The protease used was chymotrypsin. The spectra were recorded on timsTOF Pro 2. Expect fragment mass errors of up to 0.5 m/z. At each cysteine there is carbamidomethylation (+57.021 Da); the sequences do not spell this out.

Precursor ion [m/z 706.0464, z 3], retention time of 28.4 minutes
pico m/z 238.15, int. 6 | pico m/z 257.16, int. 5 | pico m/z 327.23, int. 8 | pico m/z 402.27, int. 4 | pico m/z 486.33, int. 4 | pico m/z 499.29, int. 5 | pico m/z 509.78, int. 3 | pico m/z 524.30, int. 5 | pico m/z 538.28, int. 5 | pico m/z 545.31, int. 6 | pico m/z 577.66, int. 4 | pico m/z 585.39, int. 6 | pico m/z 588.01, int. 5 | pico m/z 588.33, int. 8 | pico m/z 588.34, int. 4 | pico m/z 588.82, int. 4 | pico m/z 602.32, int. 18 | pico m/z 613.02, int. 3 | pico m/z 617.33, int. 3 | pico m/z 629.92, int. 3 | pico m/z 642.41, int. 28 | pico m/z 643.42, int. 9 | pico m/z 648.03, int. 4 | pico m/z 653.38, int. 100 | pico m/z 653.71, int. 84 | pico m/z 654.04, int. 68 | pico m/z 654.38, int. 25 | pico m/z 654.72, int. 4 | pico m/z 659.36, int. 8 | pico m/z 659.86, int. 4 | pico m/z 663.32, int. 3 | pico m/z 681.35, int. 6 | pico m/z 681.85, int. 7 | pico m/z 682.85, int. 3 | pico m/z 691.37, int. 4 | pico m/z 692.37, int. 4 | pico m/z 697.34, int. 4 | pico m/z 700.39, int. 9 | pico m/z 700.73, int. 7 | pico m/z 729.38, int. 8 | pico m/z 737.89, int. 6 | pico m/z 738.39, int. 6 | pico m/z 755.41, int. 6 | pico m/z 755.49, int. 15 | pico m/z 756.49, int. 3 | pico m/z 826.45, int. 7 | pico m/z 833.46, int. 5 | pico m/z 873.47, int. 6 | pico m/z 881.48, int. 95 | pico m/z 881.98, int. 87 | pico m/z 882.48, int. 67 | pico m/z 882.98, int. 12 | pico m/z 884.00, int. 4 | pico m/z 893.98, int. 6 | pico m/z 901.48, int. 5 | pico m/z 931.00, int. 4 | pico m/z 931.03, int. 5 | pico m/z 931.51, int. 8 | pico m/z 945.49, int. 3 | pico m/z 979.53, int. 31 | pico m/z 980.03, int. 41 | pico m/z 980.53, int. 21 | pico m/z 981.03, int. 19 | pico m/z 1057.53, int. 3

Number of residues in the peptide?
Peptide length = 20 residues.

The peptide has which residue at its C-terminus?
Leucine or isoleucine (L/I)

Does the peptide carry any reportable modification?
No modification to report.

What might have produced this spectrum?
#1 GTPVPRPPQDMGQIGVRTPL (99%)

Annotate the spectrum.
b3-18	238.15
a4	327.23
y4	486.33
y5	585.39
b12^2	617.33
y6	642.41
y6 13C	643.42
y18^3	653.38
precursor-18^3	700.39
b14^2	737.89
y7	755.49
y7 13C	756.49
y16^2	881.48
b17^2	893.98
y17^2	931.03
y18^2	980.03

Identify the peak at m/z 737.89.
Peak at m/z 737.89, assigned b14^2: the first 14 residues (GTPVPRPPQDMGQI), charge 2+.

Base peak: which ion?
The m/z 653.38 peak is y18^3, meaning the last 18 residues (PVPRPPQDMGQIGVRTPL), charge 3+.

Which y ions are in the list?
y4, y5, y6, y7, y16, y17 and y18.